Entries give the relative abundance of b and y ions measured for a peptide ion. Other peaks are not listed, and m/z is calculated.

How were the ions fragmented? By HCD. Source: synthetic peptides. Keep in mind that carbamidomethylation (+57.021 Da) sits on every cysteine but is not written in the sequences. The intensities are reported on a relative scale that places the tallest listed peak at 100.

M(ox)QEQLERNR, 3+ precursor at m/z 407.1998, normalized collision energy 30
  productMz=175.119 relInt=18 ion=y1
  productMz=223.135 relInt=14 ion=y3++
  productMz=276.101 relInt=4 ion=b2
  productMz=287.656 relInt=21 ion=y4++
  productMz=289.162 relInt=7 ion=y2
  productMz=344.198 relInt=30 ion=y5++
  productMz=408.228 relInt=65 ion=y6++
  productMz=445.263 relInt=5 ion=y3
  productMz=472.749 relInt=100 ion=y7++
  productMz=536.778 relInt=49 ion=y8++

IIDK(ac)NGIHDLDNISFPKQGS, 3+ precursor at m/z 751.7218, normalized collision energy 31
  productMz=227.175 relInt=21 ion=b2
  productMz=291.130 relInt=12 ion=y3
  productMz=419.225 relInt=9 ion=y4
  productMz=516.278 relInt=100 ion=y5
  productMz=524.775 relInt=3 ion=b9++
  productMz=638.830 relInt=16 ion=b11++
  productMz=663.346 relInt=17 ion=y6
  productMz=695.852 relInt=9 ion=b12++
  productMz=729.355 relInt=4 ion=y13++
  productMz=750.378 relInt=31 ion=y7
  productMz=871.429 relInt=3 ion=y16++
  productMz=956.482 relInt=4 ion=y17++
  productMz=1013.995 relInt=39 ion=y18++
  productMz=1048.542 relInt=4 ion=b9
  productMz=1070.537 relInt=12 ion=y19++
  productMz=1276.653 relInt=4 ion=b11
  productMz=1320.643 relInt=3 ion=y12
  productMz=1390.696 relInt=12 ion=b12

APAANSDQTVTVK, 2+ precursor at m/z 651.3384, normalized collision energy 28
  productMz=147.113 relInt=11 ion=y1
  productMz=169.097 relInt=28 ion=b2
  productMz=240.134 relInt=33 ion=b3
  productMz=246.181 relInt=8 ion=y2
  productMz=311.171 relInt=19 ion=b4
  productMz=347.229 relInt=19 ion=y3
  productMz=425.214 relInt=9 ion=b5
  productMz=446.297 relInt=4 ion=y4
  productMz=496.256 relInt=2 ion=y9++
  productMz=512.246 relInt=2 ion=b6
  productMz=547.345 relInt=3 ion=y5
  productMz=567.293 relInt=2 ion=y11++
  productMz=615.820 relInt=100 ion=y12++
  productMz=627.273 relInt=4 ion=b7
  productMz=675.404 relInt=7 ion=y6
  productMz=790.430 relInt=10 ion=y7
  productMz=856.380 relInt=3 ion=b9
  productMz=877.463 relInt=20 ion=y8
  productMz=955.448 relInt=5 ion=b10
  productMz=991.505 relInt=34 ion=y9
  productMz=1056.496 relInt=3 ion=b11
  productMz=1062.543 relInt=28 ion=y10
  productMz=1133.580 relInt=32 ion=y11
  productMz=1155.564 relInt=2 ion=b12
  productMz=1230.632 relInt=1 ion=y12

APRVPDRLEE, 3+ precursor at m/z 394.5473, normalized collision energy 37
  productMz=148.060 relInt=27 ion=y1
  productMz=163.103 relInt=3 ion=b3++
  productMz=169.097 relInt=3 ion=b2
  productMz=325.198 relInt=26 ion=b3
  productMz=396.727 relInt=33 ion=b7++
  productMz=424.267 relInt=11 ion=b4
  productMz=453.269 relInt=3 ion=b8++
  productMz=507.272 relInt=13 ion=y8++
  productMz=517.791 relInt=4 ion=b9++
  productMz=546.288 relInt=81 ion=y4
  productMz=555.799 relInt=100 ion=y9++
  productMz=636.346 relInt=9 ion=b6
  productMz=661.315 relInt=21 ion=y5
  productMz=758.368 relInt=47 ion=y6
  productMz=857.436 relInt=15 ion=y7

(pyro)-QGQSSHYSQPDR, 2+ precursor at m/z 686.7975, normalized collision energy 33
  productMz=175.119 relInt=57 ion=y1
  productMz=297.119 relInt=41 ion=b3
  productMz=387.199 relInt=73 ion=y3
  productMz=451.709 relInt=45 ion=y7++
  productMz=495.225 relInt=26 ion=y8++
  productMz=515.257 relInt=19 ion=y4
  productMz=538.741 relInt=11 ion=y9++
  productMz=602.289 relInt=93 ion=y5
  productMz=608.242 relInt=52 ion=b6
  productMz=765.353 relInt=100 ion=y6
  productMz=771.306 relInt=22 ion=b7
  productMz=858.338 relInt=14 ion=b8
  productMz=902.411 relInt=34 ion=y7
  productMz=986.396 relInt=22 ion=b9
  productMz=989.444 relInt=24 ion=y8
  productMz=1076.476 relInt=9 ion=y9

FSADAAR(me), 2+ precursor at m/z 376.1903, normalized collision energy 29
  productMz=189.135 relInt=32 ion=y1
  productMz=235.108 relInt=15 ion=b2
  productMz=260.172 relInt=5 ion=y2
  productMz=331.209 relInt=53 ion=y3
  productMz=446.236 relInt=40 ion=y4
  productMz=517.273 relInt=83 ion=y5
  productMz=604.305 relInt=100 ion=y6

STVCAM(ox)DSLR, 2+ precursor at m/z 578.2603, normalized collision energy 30
  productMz=175.119 relInt=9 ion=y1
  productMz=189.087 relInt=29 ion=b2
  productMz=288.155 relInt=4 ion=b3
  productMz=288.203 relInt=2 ion=y2
  productMz=375.235 relInt=10 ion=y3
  productMz=434.686 relInt=39 ion=y7++
  productMz=448.186 relInt=2 ion=b4
  productMz=484.220 relInt=28 ion=y8++
  productMz=490.262 relInt=12 ion=y4
  productMz=534.744 relInt=2 ion=y9++
  productMz=637.297 relInt=22 ion=y5
  productMz=708.334 relInt=62 ion=y6
  productMz=868.365 relInt=100 ion=y7
  productMz=967.434 relInt=33 ion=y8

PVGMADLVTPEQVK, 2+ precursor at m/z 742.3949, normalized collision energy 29
  productMz=147.113 relInt=7 ion=y1
  productMz=197.128 relInt=69 ion=b2
  productMz=246.181 relInt=8 ion=y2
  productMz=254.150 relInt=70 ion=b3
  productMz=385.190 relInt=27 ion=b4
  productMz=456.228 relInt=23 ion=b5
  productMz=571.254 relInt=36 ion=b6
  productMz=600.335 relInt=100 ion=y5
  productMz=684.339 relInt=23 ion=b7
  productMz=701.383 relInt=94 ion=y6
  productMz=783.407 relInt=19 ion=b8
  productMz=800.451 relInt=68 ion=y7
  productMz=884.455 relInt=25 ion=b9
  productMz=913.535 relInt=33 ion=y8
  productMz=1028.562 relInt=65 ion=y9
  productMz=1099.599 relInt=65 ion=y10
  productMz=1230.640 relInt=10 ion=y11
  productMz=1287.661 relInt=94 ion=y12
  productMz=1386.730 relInt=9 ion=y13

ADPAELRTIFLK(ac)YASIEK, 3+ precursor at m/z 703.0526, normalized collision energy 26
  productMz=147.113 relInt=8 ion=y1
  productMz=187.071 relInt=13 ion=b2
  productMz=476.271 relInt=11 ion=y4
  productMz=497.284 relInt=8 ion=y8++
  productMz=547.309 relInt=13 ion=y5
  productMz=557.798 relInt=3 ion=b10++
  productMz=570.819 relInt=3 ion=y9++
  productMz=710.372 relInt=34 ion=y6
  productMz=755.935 relInt=8 ion=y12++
  productMz=812.477 relInt=24 ion=y13++
  productMz=854.437 relInt=5 ion=b8
  productMz=876.998 relInt=42 ion=y14++
  productMz=880.477 relInt=21 ion=y7
  productMz=912.517 relInt=50 ion=y15++
  productMz=961.043 relInt=100 ion=y16++
  productMz=993.562 relInt=11 ion=y8
  productMz=1114.589 relInt=5 ion=b10
  productMz=1140.630 relInt=16 ion=y9

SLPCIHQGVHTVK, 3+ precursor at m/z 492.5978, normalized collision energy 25
  productMz=147.113 relInt=1 ion=y1
  productMz=201.123 relInt=9 ion=b2
  productMz=509.793 relInt=1 ion=y9++
  productMz=565.282 relInt=2 ion=b10++
  productMz=589.809 relInt=3 ion=y10++
  productMz=638.335 relInt=100 ion=y11++
  productMz=640.378 relInt=1 ion=y6
  productMz=768.436 relInt=1 ion=y7
  productMz=905.495 relInt=2 ion=y8
  productMz=1018.579 relInt=1 ion=y9

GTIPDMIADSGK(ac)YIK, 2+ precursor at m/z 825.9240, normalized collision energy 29
  productMz=147.113 relInt=11 ion=y1
  productMz=159.076 relInt=4 ion=b2
  productMz=260.197 relInt=5 ion=y2
  productMz=272.160 relInt=1 ion=b3
  productMz=423.260 relInt=12 ion=y3
  productMz=584.308 relInt=2 ion=y10++
  productMz=593.366 relInt=3 ion=y4
  productMz=615.281 relInt=3 ion=b6
  productMz=650.387 relInt=11 ion=y5
  productMz=690.347 relInt=88 ion=y12++
  productMz=728.365 relInt=1 ion=b7
  productMz=737.419 relInt=31 ion=y6
  productMz=746.889 relInt=9 ion=y13++
  productMz=852.446 relInt=36 ion=y7
  productMz=923.483 relInt=100 ion=y8
  productMz=1036.567 relInt=42 ion=y9
  productMz=1167.608 relInt=21 ion=y10
  productMz=1282.635 relInt=16 ion=y11
  productMz=1379.688 relInt=50 ion=y12

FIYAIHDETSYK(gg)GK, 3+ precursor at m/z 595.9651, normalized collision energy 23
  productMz=204.134 relInt=1 ion=y2
  productMz=261.160 relInt=13 ion=b2
  productMz=424.223 relInt=1 ion=b3
  productMz=446.272 relInt=1 ion=y3
  productMz=589.775 relInt=5 ion=y9++
  productMz=609.336 relInt=1 ion=y4
  productMz=646.318 relInt=4 ion=y10++
  productMz=681.836 relInt=7 ion=y11++
  productMz=696.367 relInt=2 ion=y5
  productMz=763.368 relInt=100 ion=y12++
  productMz=797.415 relInt=1 ion=y6
  productMz=819.910 relInt=7 ion=y13++
  productMz=1041.485 relInt=1 ion=y8